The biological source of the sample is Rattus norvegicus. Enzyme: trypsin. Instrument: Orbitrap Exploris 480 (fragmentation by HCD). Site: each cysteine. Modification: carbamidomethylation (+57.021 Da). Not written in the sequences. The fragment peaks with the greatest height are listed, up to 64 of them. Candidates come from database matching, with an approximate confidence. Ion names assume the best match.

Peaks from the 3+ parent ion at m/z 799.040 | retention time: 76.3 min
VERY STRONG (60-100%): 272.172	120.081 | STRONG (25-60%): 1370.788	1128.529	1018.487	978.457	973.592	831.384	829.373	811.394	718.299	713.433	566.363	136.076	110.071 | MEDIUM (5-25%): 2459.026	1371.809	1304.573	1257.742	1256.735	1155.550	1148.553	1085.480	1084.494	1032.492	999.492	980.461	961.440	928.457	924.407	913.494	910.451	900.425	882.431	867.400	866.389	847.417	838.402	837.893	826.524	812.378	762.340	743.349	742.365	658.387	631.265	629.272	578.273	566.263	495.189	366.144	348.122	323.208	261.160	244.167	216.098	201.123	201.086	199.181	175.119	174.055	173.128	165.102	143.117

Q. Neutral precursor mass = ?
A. The expression (m/z − 1.00728) × 3 evaluates to 2394.098 Da.

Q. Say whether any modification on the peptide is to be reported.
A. No modifications to list.

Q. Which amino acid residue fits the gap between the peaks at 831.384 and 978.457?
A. The spacing of 147.073 matches phenylalanine (F), whose residue mass is 147.068.

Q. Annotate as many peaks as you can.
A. {"y1 +R": 175.119, "y2 +P": 272.172, "y5 +DED": 631.265, "y6 +S": 718.299, "y7 +L": 831.384, "y8 +F": 978.457, "y10 +GL": 1148.553, "b8": 811.394, "b9 +A": 882.431, "b11 +SD": 1084.494, "b13 +YG": 1304.573, "Imm-F": 120.081, "Imm-Y": 136.076}

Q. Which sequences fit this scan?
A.
1. VPEAQTGQASDYGLFLSDEDPR (0.99)

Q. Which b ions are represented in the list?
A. b8, b9, b11 and b13.

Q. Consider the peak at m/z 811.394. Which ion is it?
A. m/z 811.394 represents b8, namely the first 8 residues (VPEAQTGQ), charge 1+.

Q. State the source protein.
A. Talin 2 (Tln2, D3ZA84), residues 40 to 61.